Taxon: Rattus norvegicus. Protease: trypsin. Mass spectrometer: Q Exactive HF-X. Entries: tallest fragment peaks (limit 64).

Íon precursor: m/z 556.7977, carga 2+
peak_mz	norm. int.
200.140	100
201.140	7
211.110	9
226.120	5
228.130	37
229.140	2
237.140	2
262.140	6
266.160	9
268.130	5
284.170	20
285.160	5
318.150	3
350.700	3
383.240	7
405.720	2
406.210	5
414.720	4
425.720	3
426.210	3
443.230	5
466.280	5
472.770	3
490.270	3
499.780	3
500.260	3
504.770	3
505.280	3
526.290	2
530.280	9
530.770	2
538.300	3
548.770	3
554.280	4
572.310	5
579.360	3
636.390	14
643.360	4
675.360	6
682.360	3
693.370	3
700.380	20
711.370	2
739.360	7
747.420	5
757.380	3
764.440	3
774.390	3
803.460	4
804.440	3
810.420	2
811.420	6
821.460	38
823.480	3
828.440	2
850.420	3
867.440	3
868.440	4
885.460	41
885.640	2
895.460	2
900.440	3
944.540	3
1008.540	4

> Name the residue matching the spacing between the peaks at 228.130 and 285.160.
For a gap of 57.030, the match is glycine (G), with residue mass 57.021.

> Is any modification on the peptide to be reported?
Yes, this peptide has oxidation on M7.

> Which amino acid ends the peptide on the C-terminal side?
Lysine, i.e. K.

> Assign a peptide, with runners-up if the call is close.
NLGQGIM(ox)VHK - 99%

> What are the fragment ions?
{"200.140": "a2", "211.110": "b2-NH3", "228.130": "b2", "266.160": "y2-H2O", "268.130": "b3-NH3", "284.170": "y2", "285.160": "b3", "318.150": "internal GIM(ox)", "350.700": "y6 2+", "383.240": "y3", "406.210": "y7-NH3 2+", "414.720": "y7 2+", "443.230": "y8 2+", "466.280": "y4-CH4SO", "499.780": "y9 2+", "530.280": "y4", "579.360": "y5-CH4SO", "643.360": "y5", "700.380": "y6", "764.440": "y7-CH4SO", "811.420": "b8-H2O", "821.460": "y8-CH4SO", "828.440": "y7", "868.440": "y8-NH3", "885.460": "y8"}

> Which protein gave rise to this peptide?
Epoxide hydrolase 1 (Ephx1, P07687), residues 377 to 386.

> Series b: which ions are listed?
b2 and b3.

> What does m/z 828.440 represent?
That's y7 at m/z 828.440, in other words the last 7 residues (QGIMVHK), charge 1+.